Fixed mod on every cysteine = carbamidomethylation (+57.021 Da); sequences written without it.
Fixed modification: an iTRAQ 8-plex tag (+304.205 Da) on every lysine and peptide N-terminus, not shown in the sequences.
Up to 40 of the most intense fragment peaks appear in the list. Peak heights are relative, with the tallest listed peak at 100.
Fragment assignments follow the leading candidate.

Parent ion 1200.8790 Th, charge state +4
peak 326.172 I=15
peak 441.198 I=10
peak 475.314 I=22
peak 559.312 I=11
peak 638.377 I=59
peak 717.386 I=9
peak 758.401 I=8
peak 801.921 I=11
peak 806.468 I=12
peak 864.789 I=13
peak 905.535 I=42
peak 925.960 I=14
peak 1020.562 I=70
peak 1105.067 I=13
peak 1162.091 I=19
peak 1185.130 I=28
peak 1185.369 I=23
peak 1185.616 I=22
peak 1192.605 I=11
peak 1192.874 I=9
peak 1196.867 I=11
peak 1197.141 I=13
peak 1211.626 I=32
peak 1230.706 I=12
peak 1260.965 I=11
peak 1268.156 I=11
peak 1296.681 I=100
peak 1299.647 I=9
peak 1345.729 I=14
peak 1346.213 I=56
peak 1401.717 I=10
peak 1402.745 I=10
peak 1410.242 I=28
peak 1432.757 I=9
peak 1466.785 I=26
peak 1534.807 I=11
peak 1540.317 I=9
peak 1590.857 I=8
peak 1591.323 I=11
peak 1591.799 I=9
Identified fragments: 1162.091 y17(2+), 1211.626 y18(2+), 1268.156 y19(2+), 1296.681 y20(2+), 864.789 y20(3+), 1346.213 y21(2+), 1410.242 y22(2+), 1466.785 y23(2+), 1540.317 y24(2+), 1260.965 y31(3+), 475.314 b2, 638.377 b3, 806.468 b5, 905.535 b6, 1020.562 b7, 1230.706 b9, 1345.729 b10, 1432.757 b11, 1401.717 y22-NH3(2+), 326.172 internal DPL, 441.198 internal DPLD
Candidate sequences: {"GIYPAVDPLDSTSTM(+15.99)LQVGIVTEEHYATAENVKETLQR": 0.90}
Molecular formula: C196[13C]14H339N53[15N]2O70S | Precursor mass error: +1.7 ppm | Intensity explained: 71% | Bonds covered: 16 of 37 | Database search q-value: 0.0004

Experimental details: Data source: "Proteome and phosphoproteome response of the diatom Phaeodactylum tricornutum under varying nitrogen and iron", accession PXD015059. Species of origin: Phaeodactylum tricornutum. Recorded for this sample: material: cells. The enzyme used for digestion was trypsin. Run on LTQ Orbitrap Velos.